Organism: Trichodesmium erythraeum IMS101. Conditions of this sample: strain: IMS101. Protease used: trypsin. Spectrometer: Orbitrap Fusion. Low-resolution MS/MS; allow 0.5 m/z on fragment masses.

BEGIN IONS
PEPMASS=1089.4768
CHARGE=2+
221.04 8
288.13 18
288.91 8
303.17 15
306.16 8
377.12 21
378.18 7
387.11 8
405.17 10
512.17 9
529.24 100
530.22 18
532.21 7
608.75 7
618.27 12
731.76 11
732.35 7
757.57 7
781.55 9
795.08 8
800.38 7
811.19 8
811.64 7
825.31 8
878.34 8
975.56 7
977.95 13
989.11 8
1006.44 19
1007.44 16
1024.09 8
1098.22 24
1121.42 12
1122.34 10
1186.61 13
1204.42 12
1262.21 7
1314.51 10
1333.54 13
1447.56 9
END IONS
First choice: FTGVVYNEM[Oxidation]N[Deamidated]GAFSDPEQR
Confidence: 0.95
Other possibilities: n/a
Modifications: oxidation on M9 and deamidation on N10
Elemental formula: C94H136N24O34S
Theoretical neutral mass: 2176.9371 Da
Error: +0.9 ppm
Explained intensity: 57%
Bond coverage: 9 of 18
Protein: Peptidase M16C associated (Tery_1179, Q116N7)
Species: Trichodesmium erythraeum
Stretches of unproven order: F1-G3, V5-N7, E8-M9, G11-A12, S14-D15, P16-E17, Q18-R19
Ions assigned:
m/z 529.24: y4
m/z 377.12: a4
m/z 1006.44: y9
m/z 530.22: y4 13C
m/z 288.13: b3-H2O
m/z 1007.44: y9 13C
m/z 303.17: y2
m/z 1121.42: y10
m/z 405.17: b4
m/z 1122.34: y10 13C
m/z 781.55: b7
m/z 1447.56: b13
m/z 512.17: y4-NH3
m/z 306.16: b3
m/z 878.34: y7
m/z 221.04: a2
m/z 387.11: b4-H2O